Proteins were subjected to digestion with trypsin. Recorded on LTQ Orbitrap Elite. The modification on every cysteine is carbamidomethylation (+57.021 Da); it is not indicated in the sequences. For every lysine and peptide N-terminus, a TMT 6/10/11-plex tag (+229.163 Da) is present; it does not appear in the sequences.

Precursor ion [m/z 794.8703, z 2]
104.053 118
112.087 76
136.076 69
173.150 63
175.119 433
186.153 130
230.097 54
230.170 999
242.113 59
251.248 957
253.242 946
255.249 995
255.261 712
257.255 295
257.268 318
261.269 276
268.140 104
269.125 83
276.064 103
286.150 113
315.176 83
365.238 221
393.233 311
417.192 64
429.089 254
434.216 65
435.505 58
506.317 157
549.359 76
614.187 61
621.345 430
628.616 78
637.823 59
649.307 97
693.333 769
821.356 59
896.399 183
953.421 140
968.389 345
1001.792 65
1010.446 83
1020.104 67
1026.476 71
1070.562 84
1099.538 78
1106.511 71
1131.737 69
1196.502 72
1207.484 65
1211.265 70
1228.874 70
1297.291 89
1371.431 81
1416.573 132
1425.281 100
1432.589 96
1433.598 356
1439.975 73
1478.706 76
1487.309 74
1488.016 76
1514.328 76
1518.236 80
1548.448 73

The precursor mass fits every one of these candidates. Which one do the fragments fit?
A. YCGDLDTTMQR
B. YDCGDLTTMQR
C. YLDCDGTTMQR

Final answer: C, YLDCDGTTMQR. Matched b and y ions stand at 5 for A, 5 for B and 10 for C.

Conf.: 99%
Matched peaks: 104.053 = immonium M, 112.087 = immonium R-NH3, 136.076 = immonium Y, 175.119 = y1, 230.170 = intact tag, 286.150 = y2-NH3, 365.238 = a1, 393.233 = b1, 417.192 = y3-NH3, 434.216 = y3, 506.317 = b2, 621.345 = b3, 693.333 = y6, 896.399 = b5, 953.421 = b6, 968.389 = y8, 1196.502 = y10